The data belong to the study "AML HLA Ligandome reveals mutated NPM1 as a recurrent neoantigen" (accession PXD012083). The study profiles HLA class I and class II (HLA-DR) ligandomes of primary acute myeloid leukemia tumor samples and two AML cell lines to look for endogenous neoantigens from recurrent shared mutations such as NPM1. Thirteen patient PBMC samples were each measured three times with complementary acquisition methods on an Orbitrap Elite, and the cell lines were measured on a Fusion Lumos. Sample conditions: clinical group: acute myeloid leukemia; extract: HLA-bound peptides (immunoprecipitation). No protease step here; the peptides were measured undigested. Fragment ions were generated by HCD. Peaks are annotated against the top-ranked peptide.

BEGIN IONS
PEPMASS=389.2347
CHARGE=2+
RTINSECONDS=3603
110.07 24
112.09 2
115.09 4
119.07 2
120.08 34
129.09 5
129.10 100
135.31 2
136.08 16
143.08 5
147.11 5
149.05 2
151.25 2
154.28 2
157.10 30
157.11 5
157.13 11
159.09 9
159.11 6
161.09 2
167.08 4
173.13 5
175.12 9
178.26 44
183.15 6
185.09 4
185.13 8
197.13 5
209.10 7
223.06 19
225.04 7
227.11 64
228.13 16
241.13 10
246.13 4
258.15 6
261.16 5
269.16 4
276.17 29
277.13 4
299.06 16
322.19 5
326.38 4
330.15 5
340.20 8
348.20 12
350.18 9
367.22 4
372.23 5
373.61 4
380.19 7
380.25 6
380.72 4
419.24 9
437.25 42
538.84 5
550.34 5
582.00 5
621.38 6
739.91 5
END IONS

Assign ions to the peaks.
y2 (227.11); y3 (340.20); y4 (437.25); y5 (550.34); y6 (621.38); b2 (157.10); b3 (228.13); y2-H2O (209.10); y3-H2O (322.19); y4-H2O (419.24); a2 (129.10); prec-NH3 2+ (380.72); int(AI-CO) (157.13); int(AI) (185.13); int(PLH) (348.20); imm. H (110.07)

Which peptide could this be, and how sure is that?
  GVAIPLHA | 99%

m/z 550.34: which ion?
Peak m/z 550.34 -> y5: the last 5 residues (IPLHA), charge 1+.

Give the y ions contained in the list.
y2, y3, y4, y5 and y6.